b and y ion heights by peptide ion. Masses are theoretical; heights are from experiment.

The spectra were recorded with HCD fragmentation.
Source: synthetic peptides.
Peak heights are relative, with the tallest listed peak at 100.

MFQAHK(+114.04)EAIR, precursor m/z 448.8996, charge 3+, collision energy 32
175.119 34.0 = y1+ | 279.116 7.0 = b2+ | 288.203 10.0 = y2+ | 359.240 31.0 = y3+ | 365.714 3.0 = y5++
407.175 3.0 = b3+ | 429.208 2.0 = b6++ | 434.243 85.0 = y6++ | 469.762 51.0 = y7++ | 488.283 56.0 = y4+
533.791 18.0 = y8++ | 607.325 100.0 = y9++ | 730.421 82.0 = y5+ | 867.480 54.0 = y6+ | 938.517 61.0 = y7+
1066.575 2.0 = y8+

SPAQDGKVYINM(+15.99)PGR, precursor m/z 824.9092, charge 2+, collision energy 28
175.119 9.0 = y1+ | 185.092 24.0 = b2+ | 256.129 27.0 = b3+ | 329.193 39.0 = y3+ | 384.188 40.0 = b4+
476.229 13.0 = y4+ | 499.215 65.0 = b5+ | 556.236 9.0 = b6+ | 575.805 14.0 = y10++ | 590.271 31.0 = y5+
633.319 9.0 = y11++ | 684.331 40.0 = b7+ | 697.348 37.0 = y12++ | 703.356 28.0 = y6+ | 732.867 40.0 = y13++
781.393 44.0 = y14++ | 783.400 68.0 = b8+ | 866.419 100.0 = y7+ | 946.463 19.0 = b9+ | 965.487 81.0 = y8+
1059.547 14.0 = b10+ | 1093.582 14.0 = y9+ | 1150.604 57.0 = y10+ | 1265.631 51.0 = y11+ | 1320.625 15.0 = b12+
1393.689 11.0 = y12+ | 1464.726 14.0 = y13+

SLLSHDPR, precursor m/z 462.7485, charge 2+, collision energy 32
175.119 9.0 = y1+ | 201.123 13.0 = b2+ | 262.632 2.0 = y4++ | 272.172 100.0 = y2+ | 306.148 2.0 = y5++
314.207 2.0 = b3+ | 362.690 2.0 = y6++ | 524.258 2.0 = y4+ | 611.290 12.0 = y5+ | 653.325 12.0 = b6+
724.374 10.0 = y6+

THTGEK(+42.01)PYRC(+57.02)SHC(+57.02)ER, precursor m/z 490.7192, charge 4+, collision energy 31
175.119 6.0 = y1+ | 239.114 44.0 = b2+ | 301.129 2.0 = y4++ | 304.162 2.0 = y2+ | 340.162 5.0 = b3+
422.182 6.0 = y9+++ | 464.192 17.0 = y3+ | 478.884 15.0 = y10+++ | 502.711 5.0 = y7++ | 521.898 2.0 = y11+++
526.226 2.0 = b5+ | 540.905 15.0 = y12+++ | 574.588 35.0 = y13+++ | 584.243 9.0 = y8++ | 601.251 2.0 = y4+
620.274 2.0 = y14+++ | 632.769 100.0 = y9++ | 688.283 1.0 = y5+ | 717.822 21.0 = y10++ | 782.343 13.0 = y11++
810.854 18.0 = y12++

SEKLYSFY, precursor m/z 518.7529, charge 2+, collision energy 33
182.081 100.0 = y1+ | 217.082 57.0 = b2+ | 329.150 15.0 = y2+ | 345.177 6.0 = b3+ | 354.682 18.0 = b6++
458.261 10.0 = b4+ | 621.324 11.0 = b5+ | 708.356 49.0 = b6+ | 820.424 9.0 = y6+ | 855.425 9.0 = b7+
949.467 1.0 = y7+

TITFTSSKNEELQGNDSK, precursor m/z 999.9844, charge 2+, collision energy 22
215.139 11.0 = b2+ | 234.145 100.0 = y2+ | 520.236 48.0 = y5+ | 648.295 24.0 = y6+ | 761.379 29.0 = y7+
768.860 11.0 = y14++ | 842.395 31.0 = y15++ | 866.462 15.0 = b8+ | 883.416 15.0 = b16++ | 890.421 12.0 = y8+
892.919 98.0 = y16++ | 926.932 11.0 = b17++ | 1019.464 12.0 = y9+ | 1109.547 28.0 = b10+ | 1133.507 42.0 = y10+
1238.590 32.0 = b11+ | 1261.602 16.0 = y11+ | 1348.634 20.0 = y12+ | 1351.674 32.0 = b12+ | 1435.666 31.0 = y13+
1479.733 22.0 = b13+ | 1536.714 12.0 = y14+ | 1765.824 72.0 = b16+

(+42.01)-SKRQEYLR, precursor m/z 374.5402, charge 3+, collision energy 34
175.119 100.0 = y1+ | 207.627 8.0 = b3++ | 226.137 1.0 = y3++ | 271.656 2.0 = b4++ | 288.203 67.0 = y2+
336.177 4.0 = b5++ | 414.246 7.0 = b3+ | 417.709 2.0 = b6++ | 432.738 82.0 = y6++ | 451.266 70.0 = y3+
496.785 84.0 = y7++ | 542.305 8.0 = b4+ | 580.309 22.0 = y4+ | 671.347 5.0 = b5+ | 708.367 19.0 = y5+

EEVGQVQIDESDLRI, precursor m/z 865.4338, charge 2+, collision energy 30
259.092 55.0 = b2+ | 288.203 13.0 = y2+ | 358.161 15.0 = b3+ | 401.287 39.0 = y3+ | 415.182 3.0 = b4+
516.314 5.0 = y4+ | 543.241 14.0 = b5+ | 544.783 4.0 = y9++ | 603.346 17.0 = y5+ | 642.309 12.0 = b6+
732.389 32.0 = y6+ | 736.391 6.0 = y13++ | 770.368 4.0 = b7+ | 847.416 74.0 = y7+ | 960.500 62.0 = y8+
1088.558 100.0 = y9+ | 1187.627 67.0 = y10+ | 1315.685 9.0 = y11+ | 1372.707 43.0 = y12+ | 1471.775 7.0 = y13+

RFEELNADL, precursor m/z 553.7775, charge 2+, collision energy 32
132.102 49.0 = y1+ | 247.129 48.0 = y2+ | 304.177 6.0 = b2+ | 318.166 5.0 = y3+ | 430.717 11.0 = b7++
433.219 20.0 = b3+ | 562.262 100.0 = b4+ | 675.346 60.0 = b5+ | 789.389 96.0 = b6+ | 860.426 42.0 = b7+
975.453 87.0 = b8+

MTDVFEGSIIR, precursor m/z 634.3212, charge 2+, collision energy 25
175.119 7.0 = y1+ | 233.095 27.0 = b2+ | 288.203 4.0 = y2+ | 348.122 47.0 = b3+ | 401.287 3.0 = y3+
411.229 3.0 = y7++ | 447.191 23.0 = b4+ | 488.319 5.0 = y4+ | 545.341 33.0 = y5+ | 568.801 5.0 = y10++
594.259 5.0 = b5+ | 674.383 43.0 = y6+ | 723.302 3.0 = b6+ | 821.452 100.0 = y7+ | 920.520 19.0 = y8+
1035.547 49.0 = y9+ | 1136.595 14.0 = y10+

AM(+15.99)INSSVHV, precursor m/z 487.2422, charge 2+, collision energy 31
118.086 2.0 = y1+ | 219.080 81.0 = b2+ | 255.145 100.0 = y2+ | 332.164 5.0 = b3+ | 354.214 11.0 = y3+
441.246 9.0 = y4+ | 446.207 1.0 = b4+ | 451.724 6.0 = y8++ | 528.278 23.0 = y5+ | 642.321 49.0 = y6+
755.405 65.0 = y7+ | 902.440 1.0 = y8+

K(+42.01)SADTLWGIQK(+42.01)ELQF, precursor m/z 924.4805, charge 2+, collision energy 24
258.145 18.0 = b2+ | 294.145 71.0 = y2+ | 444.209 23.0 = b4+ | 656.848 32.0 = b11++ | 658.341 35.0 = b6+
721.370 27.0 = b12++ | 834.436 97.0 = y6+ | 844.420 100.0 = b7+ | 1014.525 81.0 = b9+ | 1142.584 67.0 = b10+
1190.620 92.0 = y9+ | 1441.732 70.0 = b12+